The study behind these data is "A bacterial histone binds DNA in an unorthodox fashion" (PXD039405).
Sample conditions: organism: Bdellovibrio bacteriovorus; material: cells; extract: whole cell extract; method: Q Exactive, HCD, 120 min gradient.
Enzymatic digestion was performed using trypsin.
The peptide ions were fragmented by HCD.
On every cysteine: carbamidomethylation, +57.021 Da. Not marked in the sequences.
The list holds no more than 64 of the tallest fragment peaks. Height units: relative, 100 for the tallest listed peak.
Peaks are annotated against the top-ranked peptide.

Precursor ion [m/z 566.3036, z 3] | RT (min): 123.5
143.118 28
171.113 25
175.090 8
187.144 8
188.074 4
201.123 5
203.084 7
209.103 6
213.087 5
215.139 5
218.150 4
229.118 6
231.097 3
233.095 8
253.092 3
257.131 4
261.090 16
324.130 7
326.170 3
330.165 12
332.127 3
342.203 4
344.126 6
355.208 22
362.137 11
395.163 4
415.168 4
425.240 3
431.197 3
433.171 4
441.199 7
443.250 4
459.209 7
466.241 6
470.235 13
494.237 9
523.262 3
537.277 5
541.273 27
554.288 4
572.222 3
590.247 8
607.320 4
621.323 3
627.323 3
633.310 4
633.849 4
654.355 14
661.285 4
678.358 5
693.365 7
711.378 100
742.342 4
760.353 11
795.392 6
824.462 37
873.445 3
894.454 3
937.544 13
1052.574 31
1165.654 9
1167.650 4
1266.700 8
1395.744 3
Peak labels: y2 at 218.150 | y3 at 355.208 | y4 at 470.235 | y5 at 541.273 | y6 at 654.355 | y7 at 711.378 | y8 at 824.462 | y9 at 937.544 | y10 at 1052.574 | y11 at 1165.654 | y12 at 1266.700 | y13 at 1395.744 | b2 at 171.113 | b4 at 431.197 | b7 at 760.353 | b8 at 873.445 | y2-NH3 at 201.123 | y5-H2O at 523.262 | y7-H2O at 693.365 | b7-H2O at 742.342 | a2 at 143.118 | int(AM-CO) at 175.090 | int(TL-CO) at 187.144 | int(AM) at 203.084 | int(HA) at 209.103 | int(ET-H2O) at 213.087 | int(TL) at 215.139 | int(LD) at 229.118 | int(ET) at 231.097 | int(ME-CO) at 233.095 | int(DH) at 253.092 | int(ME) at 261.090 | int(ADH) at 324.130 | int(TLD) at 330.165 | int(AME) at 332.127 | int(LDL) at 342.203 | int(MET-H2O) at 344.126 | int(MET) at 362.137 | int(AMET) at 433.171 | int(TLDL) at 443.250 | int(ETLD) at 459.209
Top hit: VAMETLDLLGLADHAK
Confidence in the match: 99%
Chemical formula: C74H125N19O24S
Mass error: +1.4 ppm
Cleavages seen: 13 of 15
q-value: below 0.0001
Species: Bdellovibrio bacteriovorus
Order not fixed by the main ion series: V1-A2, A15-K16